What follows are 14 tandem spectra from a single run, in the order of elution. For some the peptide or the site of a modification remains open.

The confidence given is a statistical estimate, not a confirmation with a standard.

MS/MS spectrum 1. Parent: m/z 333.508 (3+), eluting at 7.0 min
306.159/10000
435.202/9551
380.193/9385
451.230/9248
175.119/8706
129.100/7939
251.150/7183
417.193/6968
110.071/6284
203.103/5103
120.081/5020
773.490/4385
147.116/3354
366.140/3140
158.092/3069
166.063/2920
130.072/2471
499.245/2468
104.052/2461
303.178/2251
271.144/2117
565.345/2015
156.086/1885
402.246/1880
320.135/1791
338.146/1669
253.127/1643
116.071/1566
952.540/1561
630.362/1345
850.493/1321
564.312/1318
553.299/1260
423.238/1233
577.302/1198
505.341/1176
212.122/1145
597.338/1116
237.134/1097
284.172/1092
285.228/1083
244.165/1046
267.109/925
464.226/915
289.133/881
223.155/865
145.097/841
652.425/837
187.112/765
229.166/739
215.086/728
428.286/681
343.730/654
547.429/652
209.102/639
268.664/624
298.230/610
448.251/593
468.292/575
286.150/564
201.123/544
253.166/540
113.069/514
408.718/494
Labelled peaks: 175.12 (y1 +R), 306.16 (y2 +M), 435.20 (y3 +E), 251.15 (b2 +IH), 380.19 (b3 +E), 451.23 (b4 +A), 564.31 (b5 +L), 158.09 (y1-NH3), 289.13 (y2-NH3), 417.19 (y3-H2O), 209.10 (y3-H2O++), 223.16 (a2), 423.24 (a4), 267.11 (internal-HE), 320.14 (internal-HEA-H2O), 338.15 (internal-HEA), 104.05 (immonium M), 110.07 (immonium H)
Likeliest peptide: IHEALEMR (confidence 99%)
Measured neutral mass: 997.502 Da; Cleavage: one end was not made by the enzyme

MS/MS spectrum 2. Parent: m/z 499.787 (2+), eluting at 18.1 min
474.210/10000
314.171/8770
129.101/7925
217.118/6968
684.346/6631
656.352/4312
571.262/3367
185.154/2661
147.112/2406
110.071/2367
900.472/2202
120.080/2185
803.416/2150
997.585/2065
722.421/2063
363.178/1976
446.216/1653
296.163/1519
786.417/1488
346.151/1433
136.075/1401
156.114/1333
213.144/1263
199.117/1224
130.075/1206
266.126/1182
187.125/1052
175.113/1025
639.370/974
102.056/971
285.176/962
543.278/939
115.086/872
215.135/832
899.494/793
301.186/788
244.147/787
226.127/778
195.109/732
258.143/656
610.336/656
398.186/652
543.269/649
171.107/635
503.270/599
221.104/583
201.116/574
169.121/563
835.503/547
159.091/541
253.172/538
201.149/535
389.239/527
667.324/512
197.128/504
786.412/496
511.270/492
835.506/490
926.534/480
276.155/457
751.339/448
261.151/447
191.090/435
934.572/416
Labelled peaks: 147.11 (y1 +K), 276.16 (y2 +E), 389.24 (y3 +I), 786.42 (y6 +M(+15.99)HI), 899.49 (y7 +L), 610.34 (b5), 129.10 (y1-H2O), 258.14 (y2-H2O), 722.42 (y6-CH4SO), 835.50 (y7-CH4SO), 102.06 (immonium E), 110.07 (immonium H)
Likeliest peptide: VLM(+15.99)HIIEK (confidence 90%)
Measured neutral mass: 997.559 Da; Cleavage: one end was not made by the enzyme

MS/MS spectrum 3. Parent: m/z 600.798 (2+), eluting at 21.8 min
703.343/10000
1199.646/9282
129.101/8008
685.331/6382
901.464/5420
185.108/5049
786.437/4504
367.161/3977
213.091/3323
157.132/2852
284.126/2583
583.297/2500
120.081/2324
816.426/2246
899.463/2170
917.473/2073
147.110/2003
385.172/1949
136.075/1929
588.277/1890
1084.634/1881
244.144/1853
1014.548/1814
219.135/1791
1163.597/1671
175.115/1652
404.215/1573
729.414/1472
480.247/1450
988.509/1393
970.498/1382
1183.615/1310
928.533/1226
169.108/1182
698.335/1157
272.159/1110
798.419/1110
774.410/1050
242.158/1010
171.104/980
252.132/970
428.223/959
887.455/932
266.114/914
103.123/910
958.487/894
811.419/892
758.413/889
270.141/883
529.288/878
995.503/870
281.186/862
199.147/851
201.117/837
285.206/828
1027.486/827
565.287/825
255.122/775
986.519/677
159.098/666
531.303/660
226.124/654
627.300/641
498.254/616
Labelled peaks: 147.11 (y1 +K), 404.22 (y4 +GAE), 703.34 (y6 +P(+15.99)W), 816.43 (y7 +L), 917.47 (y8 +T), 988.51 (y9 +A), 284.13 (b3 +DPA), 385.17 (b4 +T), 498.25 (b5 +L), 129.10 (y1-H2O), 685.33 (y6-H2O), 798.42 (y7-H2O), 899.46 (y8-H2O), 970.50 (y9-H2O), 266.11 (b3-H2O), 367.16 (b4-H2O), 480.25 (b5-H2O)
Likeliest peptide: DPATLP(+15.99)WGAEK (confidence 40%) or DPATLPW(+15.99)GAEK (confidence 35%)
Measured neutral mass: 1199.581 Da

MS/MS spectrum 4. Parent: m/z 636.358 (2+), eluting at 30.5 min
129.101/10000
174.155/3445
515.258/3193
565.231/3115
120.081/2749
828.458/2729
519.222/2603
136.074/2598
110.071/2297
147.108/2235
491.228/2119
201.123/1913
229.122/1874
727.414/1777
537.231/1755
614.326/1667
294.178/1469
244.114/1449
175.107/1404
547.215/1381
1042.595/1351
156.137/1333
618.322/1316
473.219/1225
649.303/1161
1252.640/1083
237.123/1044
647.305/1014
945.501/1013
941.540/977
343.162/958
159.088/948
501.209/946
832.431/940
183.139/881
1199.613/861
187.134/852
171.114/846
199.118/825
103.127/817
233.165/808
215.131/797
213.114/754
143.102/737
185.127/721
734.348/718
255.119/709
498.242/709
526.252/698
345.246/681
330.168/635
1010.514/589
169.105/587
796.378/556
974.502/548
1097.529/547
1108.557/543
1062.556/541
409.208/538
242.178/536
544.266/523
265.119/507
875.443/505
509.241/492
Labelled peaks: 515.26 (y4), 614.33 (y5 +V), 727.41 (y6 +L), 828.46 (y7 +T), 941.54 (y8 +L), 1042.60 (y9 +T), 229.12 (b2 +VE), 330.17 (b3 +T), 201.12 (a2)
Likeliest peptide: VETLTLVPQDR isolated at M+1 (confidence 99%)
Measured neutral mass: 1270.701 Da (M+1 peak)

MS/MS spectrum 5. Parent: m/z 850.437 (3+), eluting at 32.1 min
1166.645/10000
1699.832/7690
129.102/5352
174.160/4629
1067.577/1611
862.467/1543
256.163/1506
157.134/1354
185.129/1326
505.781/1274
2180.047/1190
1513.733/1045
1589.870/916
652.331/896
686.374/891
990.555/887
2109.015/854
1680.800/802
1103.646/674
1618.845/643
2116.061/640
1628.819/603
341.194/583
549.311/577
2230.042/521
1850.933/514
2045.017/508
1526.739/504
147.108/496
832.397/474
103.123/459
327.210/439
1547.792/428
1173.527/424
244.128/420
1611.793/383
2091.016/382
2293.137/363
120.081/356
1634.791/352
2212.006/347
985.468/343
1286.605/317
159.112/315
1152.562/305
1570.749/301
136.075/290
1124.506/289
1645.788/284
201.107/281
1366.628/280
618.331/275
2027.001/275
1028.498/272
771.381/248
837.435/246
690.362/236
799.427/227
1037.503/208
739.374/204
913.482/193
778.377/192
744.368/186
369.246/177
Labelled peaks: 652.33 (y6), 862.47 (y8 +PL), 990.56 (y9 +K), 1103.65 (y10 +I), 1589.87 (y15), 1850.93 (y17 +NM(+15.99)), 2109.02 (y19 +EE), 2180.05 (y20 +A), 2293.14 (y21 +L), 185.13 (b2 +AI), 256.16 (b3 +A), 369.25 (b4 +L), 129.10 (y1-H2O), 2045.02 (y19-CH4SO), 2091.02 (y19-H2O), 2116.06 (y20-CH4SO), 157.13 (a2), 136.08 (immonium Y)
Likeliest peptide: AIALAEENM(+15.99)GSENVIKPLPASSYK isolated at M+1 (confidence 90%)
Measured neutral mass: 2548.289 Da (M+1 peak)

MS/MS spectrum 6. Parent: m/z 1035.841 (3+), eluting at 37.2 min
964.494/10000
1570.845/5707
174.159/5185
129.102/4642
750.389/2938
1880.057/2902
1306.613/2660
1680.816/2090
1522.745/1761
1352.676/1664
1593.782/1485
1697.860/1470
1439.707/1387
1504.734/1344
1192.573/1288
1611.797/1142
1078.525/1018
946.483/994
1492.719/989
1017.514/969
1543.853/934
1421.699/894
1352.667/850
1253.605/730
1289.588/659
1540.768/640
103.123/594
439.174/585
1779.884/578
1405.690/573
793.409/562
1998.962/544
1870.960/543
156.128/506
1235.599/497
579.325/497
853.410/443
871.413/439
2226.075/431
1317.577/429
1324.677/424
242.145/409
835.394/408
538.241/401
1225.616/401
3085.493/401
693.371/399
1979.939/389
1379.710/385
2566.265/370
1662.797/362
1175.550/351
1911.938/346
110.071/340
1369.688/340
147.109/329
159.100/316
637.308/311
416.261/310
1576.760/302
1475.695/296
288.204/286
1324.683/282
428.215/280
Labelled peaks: 288.20 (y2 +LR), 416.26 (y3 +Q), 579.33 (y4 +Y), 693.37 (y5 +N), 750.39 (y6 +G), 1078.53 (y9 +DNV), 1192.57 (y10 +N), 1306.61 (y11 +N), 1405.69 (y12 +V), 1492.72 (y13 +S), 2566.27 (y23), 439.17 (b3 +WDH), 538.24 (b4 +V), 637.31 (b5 +V), 793.41 (b6 +R), 1253.61 (b10), 1352.68 (b11 +V), 1439.71 (b12 +S), 1540.77 (b13 +T), 1611.80 (b14 +A), 1911.94 (b17 +SVN), 946.48 (y8-NH3), 1175.55 (y10-NH3), 1289.59 (y11-NH3), 1475.70 (y13-NH3), 1235.60 (b10-H2O), 1421.70 (b12-H2O), 1522.75 (b13-H2O), 1593.78 (b14-H2O), 1680.82 (b15-H2O), 1779.88 (b16-H2O), 1225.62 (a10), 1324.68 (a11), 110.07 (immonium H)
Likeliest peptide: WDHVVRPESFVSTASVNNDNVGNYQLR isolated at M+2 (confidence 99%)
Measured neutral mass: 3104.501 Da (M+2 peak)

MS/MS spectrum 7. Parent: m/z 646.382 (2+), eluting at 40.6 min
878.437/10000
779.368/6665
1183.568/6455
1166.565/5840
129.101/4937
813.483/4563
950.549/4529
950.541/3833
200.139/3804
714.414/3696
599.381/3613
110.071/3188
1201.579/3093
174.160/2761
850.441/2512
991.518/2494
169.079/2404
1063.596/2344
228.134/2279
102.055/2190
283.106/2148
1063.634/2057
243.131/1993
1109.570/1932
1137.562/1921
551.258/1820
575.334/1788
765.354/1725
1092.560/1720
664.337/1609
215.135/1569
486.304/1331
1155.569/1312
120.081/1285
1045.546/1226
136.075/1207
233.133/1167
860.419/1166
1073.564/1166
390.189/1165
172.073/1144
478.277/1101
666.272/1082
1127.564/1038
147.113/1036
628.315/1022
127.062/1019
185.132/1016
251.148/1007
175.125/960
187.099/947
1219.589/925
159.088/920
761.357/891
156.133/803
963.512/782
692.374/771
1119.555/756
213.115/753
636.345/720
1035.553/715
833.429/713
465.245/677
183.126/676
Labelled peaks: 486.30 (y4), 599.38 (y5 +I), 714.41 (y6 +D), 813.48 (y7 +V), 950.54 (y8 +H), 1063.63 (y9 +L), 228.13 (b2 +NI), 478.28 (b4 +LH), 692.37 (b6 +VD), 200.14 (a2), 465.25 (internal-LHVD), 110.07 (immonium H)
Likeliest peptide: NILHVDIPITR isolated at M+1 (confidence 99%)
Measured neutral mass: 1290.749 Da (M+1 peak)

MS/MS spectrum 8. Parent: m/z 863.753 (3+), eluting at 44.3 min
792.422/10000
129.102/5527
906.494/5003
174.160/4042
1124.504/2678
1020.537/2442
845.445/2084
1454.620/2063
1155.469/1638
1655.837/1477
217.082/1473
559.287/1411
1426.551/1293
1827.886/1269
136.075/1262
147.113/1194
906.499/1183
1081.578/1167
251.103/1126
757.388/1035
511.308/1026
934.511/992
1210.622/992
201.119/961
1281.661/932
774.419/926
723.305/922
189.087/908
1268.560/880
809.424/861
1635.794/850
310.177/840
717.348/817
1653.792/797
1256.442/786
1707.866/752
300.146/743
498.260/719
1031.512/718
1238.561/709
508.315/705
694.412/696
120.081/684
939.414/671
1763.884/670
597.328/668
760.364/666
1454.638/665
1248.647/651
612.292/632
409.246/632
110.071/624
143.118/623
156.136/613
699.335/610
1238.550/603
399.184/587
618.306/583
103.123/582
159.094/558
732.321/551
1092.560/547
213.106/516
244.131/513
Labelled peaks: 147.11 (y1 +K), 310.18 (y2 +Y), 409.25 (y3 +V), 508.32 (y4 +V), 694.41 (y6 +SV), 906.49 (y8 +PD), 1020.54 (y9 +N), 1248.65 (y11 +DI), 217.08 (b2 +SE), 723.31 (b7), 1155.47 (b11), 1268.56 (b12 +L), 1454.62 (b14 +AD), 129.10 (y1-H2O), 792.42 (y7-NH3), 189.09 (a2), 597.33 (internal-PDSVVV), 110.07 (immonium H), 136.08 (immonium Y)
Likeliest peptide: SENPSAHPDGYLADINPDSVVVYK isolated at M+2 (confidence 99%)
Measured neutral mass: 2588.237 Da (M+2 peak)

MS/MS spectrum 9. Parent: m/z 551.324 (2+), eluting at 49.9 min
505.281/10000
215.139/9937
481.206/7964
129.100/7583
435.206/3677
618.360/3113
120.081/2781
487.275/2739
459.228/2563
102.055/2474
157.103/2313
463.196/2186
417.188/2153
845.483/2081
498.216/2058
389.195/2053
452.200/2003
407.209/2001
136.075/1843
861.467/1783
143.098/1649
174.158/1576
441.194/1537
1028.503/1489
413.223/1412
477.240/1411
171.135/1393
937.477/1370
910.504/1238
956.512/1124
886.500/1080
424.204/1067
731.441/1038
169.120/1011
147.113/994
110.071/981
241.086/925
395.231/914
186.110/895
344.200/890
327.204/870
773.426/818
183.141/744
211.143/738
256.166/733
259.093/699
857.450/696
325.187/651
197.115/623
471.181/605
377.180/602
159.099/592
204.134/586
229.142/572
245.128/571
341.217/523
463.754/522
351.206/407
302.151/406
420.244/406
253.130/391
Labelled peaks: 147.11 (y1 +K), 204.13 (y2 +G), 351.21 (y3 +F), 505.28 (y5 +PG), 618.36 (y6 +I), 731.44 (y7 +I), 845.48 (y8 +N), 256.17 (b3 +GVV), 129.10 (a2), 302.15 (internal-PGF), 327.20 (internal-VNI), 341.22 (internal-NII), 120.08 (immonium F)
Likeliest peptide: GVVNIIPGFGK isolated at M+1 (confidence 90%)
Measured neutral mass: 1100.633 Da (M+1 peak)

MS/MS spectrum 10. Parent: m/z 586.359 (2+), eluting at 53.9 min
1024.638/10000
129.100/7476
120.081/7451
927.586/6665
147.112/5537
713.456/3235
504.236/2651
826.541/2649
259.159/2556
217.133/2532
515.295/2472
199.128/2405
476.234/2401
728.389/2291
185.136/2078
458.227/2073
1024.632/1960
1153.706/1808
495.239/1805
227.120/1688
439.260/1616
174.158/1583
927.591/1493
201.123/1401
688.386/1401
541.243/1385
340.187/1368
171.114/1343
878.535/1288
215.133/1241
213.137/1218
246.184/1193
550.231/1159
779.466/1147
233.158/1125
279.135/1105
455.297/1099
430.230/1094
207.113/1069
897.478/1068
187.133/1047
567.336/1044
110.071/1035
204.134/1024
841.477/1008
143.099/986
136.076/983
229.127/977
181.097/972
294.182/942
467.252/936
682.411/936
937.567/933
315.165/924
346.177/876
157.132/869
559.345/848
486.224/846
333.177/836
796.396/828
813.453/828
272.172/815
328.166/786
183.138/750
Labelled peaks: 147.11 (y1 +K), 246.18 (y2 +V), 713.46 (y6), 826.54 (y7 +L), 927.59 (y8 +T), 1024.64 (y9 +P), 346.18 (b3 +FPT), 294.18 (b5++ +LK), 813.45 (b7 +PE), 455.30 (y8-H2O++), 227.12 (b2-H2O), 328.17 (b3-H2O), 217.13 (a2), 340.19 (internal-PEI), 120.08 (immonium F)
Likeliest peptide: FPTLKPEIVK (confidence 99%)
Measured neutral mass: 1170.703 Da; Cleavage: one end was not made by the enzyme

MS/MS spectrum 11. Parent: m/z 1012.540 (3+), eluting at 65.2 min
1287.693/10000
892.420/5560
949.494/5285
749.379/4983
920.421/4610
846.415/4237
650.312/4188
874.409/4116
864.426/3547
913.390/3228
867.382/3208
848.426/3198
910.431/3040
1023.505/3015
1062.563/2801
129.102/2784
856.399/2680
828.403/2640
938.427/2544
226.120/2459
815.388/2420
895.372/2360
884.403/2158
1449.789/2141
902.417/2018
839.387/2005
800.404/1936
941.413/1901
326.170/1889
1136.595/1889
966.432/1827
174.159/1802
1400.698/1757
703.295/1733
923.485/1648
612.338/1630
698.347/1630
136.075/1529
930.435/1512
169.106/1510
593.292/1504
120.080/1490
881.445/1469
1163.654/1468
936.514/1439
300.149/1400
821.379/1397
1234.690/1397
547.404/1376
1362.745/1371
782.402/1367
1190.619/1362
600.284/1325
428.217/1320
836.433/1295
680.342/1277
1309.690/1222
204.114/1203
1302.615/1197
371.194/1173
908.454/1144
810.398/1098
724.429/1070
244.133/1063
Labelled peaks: 593.29 (y6), 650.31 (y7 +G), 749.38 (y8 +V), 949.49 (y10 +TV), 1062.56 (y11 +I), 1190.62 (y12 +Q), 1287.69 (y13 +P), 428.22 (b4), 612.34 (b6 +LA), 936.51 (b10), 1309.69 (b14), 129.10 (y1-H2O), 326.17 (internal-PID), 371.19 (internal-DALA)
Likeliest peptide: LQDALAPLGGGSQTPIDLPQITVVGSQSSGK isolated at M+1 (confidence 90%)
Measured neutral mass: 3034.598 Da (M+1 peak)

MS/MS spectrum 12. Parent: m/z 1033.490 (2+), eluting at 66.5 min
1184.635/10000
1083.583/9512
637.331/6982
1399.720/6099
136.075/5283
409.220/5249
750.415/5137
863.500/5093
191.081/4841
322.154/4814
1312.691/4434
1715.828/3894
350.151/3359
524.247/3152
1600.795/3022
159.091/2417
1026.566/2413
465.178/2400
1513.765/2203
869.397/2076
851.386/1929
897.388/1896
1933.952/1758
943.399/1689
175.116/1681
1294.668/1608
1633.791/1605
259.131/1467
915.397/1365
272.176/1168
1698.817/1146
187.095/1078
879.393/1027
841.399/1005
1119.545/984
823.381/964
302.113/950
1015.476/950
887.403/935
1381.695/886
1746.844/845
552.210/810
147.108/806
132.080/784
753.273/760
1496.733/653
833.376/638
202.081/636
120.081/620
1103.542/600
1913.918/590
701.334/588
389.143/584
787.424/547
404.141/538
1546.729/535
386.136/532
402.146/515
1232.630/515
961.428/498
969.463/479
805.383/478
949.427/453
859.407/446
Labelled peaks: 409.22 (y3 +SFR), 524.25 (y4 +D), 637.33 (y5 +L), 750.42 (y6 +I), 863.50 (y7 +L), 1026.57 (y8 +Y), 1083.58 (y9 +G), 1184.64 (y10 +T), 1312.69 (y11 +Q), 1399.72 (y12 +S), 1513.77 (y13 +N), 1600.80 (y14 +S), 1715.83 (y15 +D), 350.15 (b2 +YW), 465.18 (b3 +D), 552.21 (b4 +S), 1496.73 (y13-NH3), 322.15 (a2), 202.08 (internal-SN), 302.11 (internal-WD), 389.14 (internal-WDS), 404.14 (internal-DSNS), 120.08 (immonium F), 136.08 (immonium Y), 159.09 (immonium W)
Likeliest peptide: YWDSNSQTGYLILDSFR isolated at M+1 (confidence 99%)
Measured neutral mass: 2064.965 Da (M+1 peak)

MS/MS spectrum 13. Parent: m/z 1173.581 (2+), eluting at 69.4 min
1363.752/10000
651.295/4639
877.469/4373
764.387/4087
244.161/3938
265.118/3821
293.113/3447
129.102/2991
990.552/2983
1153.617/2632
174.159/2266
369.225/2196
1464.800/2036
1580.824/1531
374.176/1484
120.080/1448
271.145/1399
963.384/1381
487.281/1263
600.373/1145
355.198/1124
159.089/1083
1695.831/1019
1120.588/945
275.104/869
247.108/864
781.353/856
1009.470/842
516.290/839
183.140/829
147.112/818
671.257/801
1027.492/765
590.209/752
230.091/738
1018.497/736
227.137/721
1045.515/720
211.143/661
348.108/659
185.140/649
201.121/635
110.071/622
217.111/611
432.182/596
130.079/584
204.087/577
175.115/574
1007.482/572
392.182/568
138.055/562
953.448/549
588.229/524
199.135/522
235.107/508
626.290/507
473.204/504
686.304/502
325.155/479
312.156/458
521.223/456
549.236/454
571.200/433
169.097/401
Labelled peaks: 147.11 (y1 +K), 651.30 (y5), 764.39 (y6 +I), 877.47 (y7 +I), 990.55 (y8 +I), 1153.62 (y9 +Y), 1363.75 (y11 +PL), 1464.80 (y12 +T), 293.11 (b2 +EY), 392.18 (b3 +V), 129.10 (y1-H2O), 227.14 (y2-NH3), 355.20 (y3-H2O), 275.10 (b2-H2O), 374.18 (b3-H2O), 265.12 (a2), 211.14 (internal-PL), 521.22 (internal-IYDE), 600.37 (internal-PLYII)
Likeliest peptide: EYVGSNDDTPLYIIIYDEPK isolated at M+2 (confidence 90%)
Measured neutral mass: 2345.147 Da (M+2 peak)

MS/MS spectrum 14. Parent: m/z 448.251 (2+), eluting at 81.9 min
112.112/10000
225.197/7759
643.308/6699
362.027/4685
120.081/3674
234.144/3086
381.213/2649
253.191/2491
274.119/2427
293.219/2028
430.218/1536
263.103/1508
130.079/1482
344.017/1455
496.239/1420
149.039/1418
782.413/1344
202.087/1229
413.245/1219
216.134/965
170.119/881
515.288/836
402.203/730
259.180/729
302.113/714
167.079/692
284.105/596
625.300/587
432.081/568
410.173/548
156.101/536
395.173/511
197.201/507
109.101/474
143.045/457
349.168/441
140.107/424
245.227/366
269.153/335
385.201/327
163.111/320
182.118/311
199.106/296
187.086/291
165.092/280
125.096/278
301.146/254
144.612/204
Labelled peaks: 234.14 (y2 +SK), 381.21 (y3 +F), 496.24 (y4 +D), 643.31 (y5 +F), 140.11 (b1 +(+26.02)-I), 253.19 (b2 +L), 515.29 (b4 +FD), 216.13 (y2-H2O), 625.30 (y5-H2O), 112.11 (a1), 225.20 (a2), 263.10 (internal-FD), 410.17 (internal-FDF), 120.08 (immonium F)
Likeliest peptide: (+26.02)-ILFDFSK (confidence 70%)
Measured neutral mass: 894.487 Da

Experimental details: Protein digestion was performed with trypsin.